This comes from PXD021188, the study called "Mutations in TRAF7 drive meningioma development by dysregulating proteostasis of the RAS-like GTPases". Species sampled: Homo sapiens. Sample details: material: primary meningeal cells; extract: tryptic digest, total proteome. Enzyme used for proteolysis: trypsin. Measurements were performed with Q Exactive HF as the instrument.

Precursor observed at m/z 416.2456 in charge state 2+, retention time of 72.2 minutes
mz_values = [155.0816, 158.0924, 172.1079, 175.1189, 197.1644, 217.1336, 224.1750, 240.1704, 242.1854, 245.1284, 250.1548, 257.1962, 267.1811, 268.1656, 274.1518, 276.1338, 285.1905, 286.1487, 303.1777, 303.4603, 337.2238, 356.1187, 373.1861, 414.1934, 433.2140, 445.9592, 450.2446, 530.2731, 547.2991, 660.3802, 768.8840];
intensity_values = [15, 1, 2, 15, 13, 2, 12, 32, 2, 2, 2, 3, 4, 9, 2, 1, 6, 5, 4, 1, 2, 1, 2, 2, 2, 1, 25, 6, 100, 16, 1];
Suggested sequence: VGKPM[+15.9949]RK - 35%
Observed mass: 830.477 Da
Annotation: {"547.2991": "y4", "450.2446": "y3", "268.1656": "b3-NH3", "530.2731": "y4-NH3", "285.1905": "b3", "267.1811": "b3-H2O", "257.1962": "a3", "274.1518": "y4 2+"}